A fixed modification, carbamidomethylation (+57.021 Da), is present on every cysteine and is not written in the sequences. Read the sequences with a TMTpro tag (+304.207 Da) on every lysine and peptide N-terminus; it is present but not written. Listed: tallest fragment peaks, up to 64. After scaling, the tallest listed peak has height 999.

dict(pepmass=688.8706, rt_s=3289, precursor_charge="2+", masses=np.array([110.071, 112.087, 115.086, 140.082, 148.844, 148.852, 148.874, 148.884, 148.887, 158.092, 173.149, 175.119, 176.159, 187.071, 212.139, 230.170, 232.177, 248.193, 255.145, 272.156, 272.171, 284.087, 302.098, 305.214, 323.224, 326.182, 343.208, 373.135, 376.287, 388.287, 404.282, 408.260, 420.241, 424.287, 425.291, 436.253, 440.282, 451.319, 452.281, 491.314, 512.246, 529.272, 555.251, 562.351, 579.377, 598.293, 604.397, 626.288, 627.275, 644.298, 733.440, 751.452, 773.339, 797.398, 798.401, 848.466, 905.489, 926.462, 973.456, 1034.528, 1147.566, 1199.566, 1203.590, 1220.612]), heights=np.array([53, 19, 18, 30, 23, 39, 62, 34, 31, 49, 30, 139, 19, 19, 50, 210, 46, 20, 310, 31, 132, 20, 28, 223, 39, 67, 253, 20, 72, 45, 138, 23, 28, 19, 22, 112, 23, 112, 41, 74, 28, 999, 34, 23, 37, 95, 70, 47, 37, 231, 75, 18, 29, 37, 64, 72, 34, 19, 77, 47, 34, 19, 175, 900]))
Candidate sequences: {"VSLEN[+0.9840]GEAPR": "99%"}
Mass error: -0.1 ppm
Intensity explained: 56%
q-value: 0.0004
Order not fixed by the main ion series: none
Annotation: imm(R-NH3) 112.087; y(1)-NH3 158.092; y(1) 175.119; int(GE) 187.071; y(2)-NH3 255.145; y(2) 272.171; int(EN[+0.9840]G-H2O) 284.087; int(EN[+0.9840]G) 302.098; intact tag 305.214; y(3)-NH3 326.182; y(3) 343.208; int(N[+0.9840]GEA) 373.135; a(1) 376.287; b(1) 404.282; b(2) 491.314; y(5)-NH3 512.246; y(5) 529.272; b(3) 604.397; y(6)-H2O 626.288; y(6)-NH3 627.275; y(6) 644.298; b(4) 733.440; y(7) 773.339; b(5) 848.466; b(6) 905.489; y(9) 973.456; b(7) 1034.528

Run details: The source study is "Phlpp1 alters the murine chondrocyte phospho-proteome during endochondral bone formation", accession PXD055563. Sample organism: Mus musculus. Digestion: trypsin. Acquisition was done on Orbitrap Fusion Lumos.